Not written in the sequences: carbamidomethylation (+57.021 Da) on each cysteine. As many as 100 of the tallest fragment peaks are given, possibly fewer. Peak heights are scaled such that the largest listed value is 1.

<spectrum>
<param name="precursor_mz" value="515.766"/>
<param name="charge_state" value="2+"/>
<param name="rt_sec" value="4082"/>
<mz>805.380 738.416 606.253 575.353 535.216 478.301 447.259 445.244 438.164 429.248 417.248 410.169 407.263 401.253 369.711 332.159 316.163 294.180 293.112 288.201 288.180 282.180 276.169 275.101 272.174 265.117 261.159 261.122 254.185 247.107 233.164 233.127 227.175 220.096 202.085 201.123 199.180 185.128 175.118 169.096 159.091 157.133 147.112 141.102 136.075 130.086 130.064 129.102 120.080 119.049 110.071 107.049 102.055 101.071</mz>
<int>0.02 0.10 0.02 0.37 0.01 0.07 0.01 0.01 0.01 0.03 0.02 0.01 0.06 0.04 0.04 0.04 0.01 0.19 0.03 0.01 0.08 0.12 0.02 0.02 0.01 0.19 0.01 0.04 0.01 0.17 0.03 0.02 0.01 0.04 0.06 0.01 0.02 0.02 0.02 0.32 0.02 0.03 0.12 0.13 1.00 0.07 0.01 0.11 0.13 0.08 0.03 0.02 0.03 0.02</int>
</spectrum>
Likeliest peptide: EYYPAIFK - 99%
Modifications: none
Molecular formula: C52H71N9O13
Matched intensity: 84%
Bonds covered: 6 of 7
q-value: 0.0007
Source protein: ATP synthase subunit b (Bma-asb-1, A0A0H5S422)
Protein's organism: Brugia malayi
Measured neutral mass: 1029.517 Da
Residues the ladder does not order: E1-Y2
Fragment annotation: a1+ at 102.06, imm(F) at 120.08, y1-H2O+ at 129.10, y1-NH3+ at 130.09, imm(Y) at 136.08, int. PA-CO at 141.10, y1+ at 147.11, int. AI-CO at 157.13, int. PA at 169.10, int. AI at 185.13, int. YP-CO at 233.13, int. IF-CO at 233.16, int. YP at 261.12, int. IF at 261.16, a2+ at 265.12, b2-H2O+ at 275.10, y2-H2O+ at 276.17, int. PAI at 282.18, y5++ at 288.18, b2+ at 293.11, y2+ at 294.18, int. YPA at 332.16, y6++ at 369.71, y3+ at 407.26, int. PAIF at 429.25, b3-H2O+ at 438.16, int. YPAI at 445.24, y4+ at 478.30, b4-H2O+ at 535.22, y5+ at 575.35, b5-H2O+ at 606.25, y6+ at 738.42

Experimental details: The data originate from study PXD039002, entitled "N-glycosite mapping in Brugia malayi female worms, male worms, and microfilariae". Source organism: Brugia malayi. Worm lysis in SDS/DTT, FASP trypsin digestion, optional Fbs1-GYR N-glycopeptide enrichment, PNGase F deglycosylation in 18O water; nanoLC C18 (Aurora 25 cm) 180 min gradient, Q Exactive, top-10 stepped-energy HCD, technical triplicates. Experimental condition: material: microfilariae; time: microfilariae; treatment: PNGase F deglycosylation in 18O water; extract: total tryptic peptides (no enrichment). Digestion of the proteins employed trypsin. Spectra were acquired by HCD fragmentation; the instrument was Q Exactive.